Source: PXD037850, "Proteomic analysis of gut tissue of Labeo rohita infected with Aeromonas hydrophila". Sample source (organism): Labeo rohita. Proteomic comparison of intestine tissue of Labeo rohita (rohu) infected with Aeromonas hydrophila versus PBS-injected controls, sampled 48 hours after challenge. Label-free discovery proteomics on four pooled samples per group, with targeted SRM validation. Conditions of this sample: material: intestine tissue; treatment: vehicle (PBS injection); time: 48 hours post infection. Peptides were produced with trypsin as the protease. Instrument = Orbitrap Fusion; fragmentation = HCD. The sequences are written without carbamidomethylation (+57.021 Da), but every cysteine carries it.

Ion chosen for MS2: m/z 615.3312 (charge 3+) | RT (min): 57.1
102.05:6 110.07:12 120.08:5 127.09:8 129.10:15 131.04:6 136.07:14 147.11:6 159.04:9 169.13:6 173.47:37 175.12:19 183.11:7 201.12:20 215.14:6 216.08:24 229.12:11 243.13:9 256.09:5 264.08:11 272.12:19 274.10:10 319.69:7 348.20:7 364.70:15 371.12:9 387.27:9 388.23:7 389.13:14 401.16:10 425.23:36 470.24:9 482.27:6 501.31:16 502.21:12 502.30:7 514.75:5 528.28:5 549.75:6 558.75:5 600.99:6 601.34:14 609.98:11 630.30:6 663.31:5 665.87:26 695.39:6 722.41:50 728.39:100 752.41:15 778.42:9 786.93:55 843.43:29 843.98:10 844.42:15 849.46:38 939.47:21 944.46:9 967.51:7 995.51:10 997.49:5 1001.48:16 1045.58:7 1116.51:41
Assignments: {"175.12": "y1", "388.23": "y3", "501.31": "y4", "319.69": "y5(2+)", "695.39": "y6", "348.20": "y6(2+)", "752.41": "y7", "849.46": "y8", "425.23": "y8(2+)", "1045.58": "y10", "601.34": "y11(2+)", "665.87": "y12(2+)", "722.41": "y13(2+)", "786.93": "y14(2+)", "159.04": "b1", "272.12": "b2", "401.16": "b3", "995.51": "b8", "778.42": "y14-NH3(2+)", "131.04": "a1", "967.51": "a8", "482.27": "internal ERPV", "102.05": "immonium E", "110.07": "immonium H"}
Best candidate: [Carbamyl]-DLEIERPVPGGHINVR, probability 80%; else other, probability 20%
Observed mass: 1842.972 Da